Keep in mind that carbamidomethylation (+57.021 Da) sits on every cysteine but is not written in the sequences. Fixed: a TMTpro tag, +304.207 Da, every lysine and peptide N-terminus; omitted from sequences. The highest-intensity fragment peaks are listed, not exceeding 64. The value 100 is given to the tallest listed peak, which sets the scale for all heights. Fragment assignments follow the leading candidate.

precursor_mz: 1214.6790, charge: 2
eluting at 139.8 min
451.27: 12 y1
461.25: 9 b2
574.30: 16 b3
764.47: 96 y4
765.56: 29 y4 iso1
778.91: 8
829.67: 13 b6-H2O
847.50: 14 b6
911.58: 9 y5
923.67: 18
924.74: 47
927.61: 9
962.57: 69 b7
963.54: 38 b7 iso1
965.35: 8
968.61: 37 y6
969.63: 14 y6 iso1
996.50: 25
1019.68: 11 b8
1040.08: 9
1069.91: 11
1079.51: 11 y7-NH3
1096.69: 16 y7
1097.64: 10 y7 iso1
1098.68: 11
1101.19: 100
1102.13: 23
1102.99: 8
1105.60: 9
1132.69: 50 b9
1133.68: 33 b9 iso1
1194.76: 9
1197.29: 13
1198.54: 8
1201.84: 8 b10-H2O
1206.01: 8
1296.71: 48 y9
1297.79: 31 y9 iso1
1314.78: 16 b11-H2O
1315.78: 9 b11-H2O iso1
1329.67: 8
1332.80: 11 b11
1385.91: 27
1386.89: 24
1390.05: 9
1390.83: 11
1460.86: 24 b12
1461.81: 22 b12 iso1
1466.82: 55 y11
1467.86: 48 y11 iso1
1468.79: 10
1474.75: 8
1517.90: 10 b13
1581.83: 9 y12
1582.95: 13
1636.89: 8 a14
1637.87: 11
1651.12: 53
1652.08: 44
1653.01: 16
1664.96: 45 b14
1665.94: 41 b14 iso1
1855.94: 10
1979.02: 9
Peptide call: GVISSVDGISLQGFPSEK (near certain)
Monoisotopic mass: 2427.3506 Da | Precursor error: -3.0 ppm | Share of listed intensity explained: 60% | Protein's organism: Homo sapiens | Order not shown by the fragments: G1-V2, S4-V6, S10-L11, P15-E17

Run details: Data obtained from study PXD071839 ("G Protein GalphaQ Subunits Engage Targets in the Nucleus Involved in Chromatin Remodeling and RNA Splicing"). Species sampled: Homo sapiens. Sample details: strain: HEK293A; material: cells; extract: streptavidin pulldown of biotinylated proteins; multiplexed conditions: Galphaq(Q209L)-TurboID, Galphaq(wild type)-TurboID, TurboID-CaaX control. Proteolytic enzyme: trypsin. Run on Orbitrap Fusion, fragmented with CID. MS2 resolution: low (0.5 m/z tolerance).